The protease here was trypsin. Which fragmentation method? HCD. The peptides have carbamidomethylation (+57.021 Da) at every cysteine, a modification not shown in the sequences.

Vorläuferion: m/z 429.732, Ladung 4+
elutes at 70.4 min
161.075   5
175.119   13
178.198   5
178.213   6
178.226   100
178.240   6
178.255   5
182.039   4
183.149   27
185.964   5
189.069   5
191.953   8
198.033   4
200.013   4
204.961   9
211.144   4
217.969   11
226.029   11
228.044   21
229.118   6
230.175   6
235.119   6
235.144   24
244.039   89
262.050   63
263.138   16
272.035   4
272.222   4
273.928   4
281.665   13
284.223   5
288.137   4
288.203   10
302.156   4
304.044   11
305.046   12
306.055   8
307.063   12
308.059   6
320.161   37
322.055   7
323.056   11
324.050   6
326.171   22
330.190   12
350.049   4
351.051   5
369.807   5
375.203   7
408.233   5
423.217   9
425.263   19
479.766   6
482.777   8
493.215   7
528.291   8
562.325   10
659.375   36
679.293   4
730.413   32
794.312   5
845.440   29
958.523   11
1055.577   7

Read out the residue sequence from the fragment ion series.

The precursor is at m/z 429.732, its charge is 4+, and its neutral mass is 1714.899 Da.

y series (read from the C-terminus; start 19.018, water plus a proton):
y1 175.119: +156.101 = R
y2 288.203: +113.084 = L/I
y3 425.263: +137.060 = H
y4 562.325: +137.062 = H
y5 659.375: +97.050 = P
y6 730.413: +71.038 = A
y7 845.440: +115.027 = D
y8 958.523: +113.083 = L/I
y9 1055.577: +97.054 = P
Beyond the last y ion, up to the whole peptide (MH+): 660.33 = an unresolved gap

With a proton (1.007) as the starting point, the b ladder from the N-terminus reads:
b2 263.138: +262.131 = maybe V + Y; order not shown
b3 320.161: +57.023 = G

Given the precursor mass, the b ion at 320.161 and the y ion at 1055.577 break bonds that are 341.18 apart: an unresolved gap

Together the steps give <262.131>G<341.18>PLDAPHHLR, with each open stretch written as its mass. Mass does not tell L from I, so L stands for either.

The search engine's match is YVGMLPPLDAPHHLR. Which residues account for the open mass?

The gap of 262.131 is YV, calculated 262.132.
The gap of 341.18 is MLP, calculated 341.177.
Its calculated mass is 1714.898 Da, and the precursor gives 1714.899.

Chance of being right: 99%
Annotated peaks: y1 at 175.119, a2 at 235.144, b2 at 263.138, y4²⁺ at 281.665, internal-VGM at 288.137, y2 at 288.203, internal-GML at 302.156, b3 at 320.161, internal-PLD at 326.171, y5²⁺ at 330.190, y3-NH3 at 408.233, y3 at 425.263, y8²⁺ at 479.766, y9²⁺ at 528.291, y4 at 562.325, y5 at 659.375, y6 at 730.413, y7 at 845.440, y8 at 958.523, y9 at 1055.577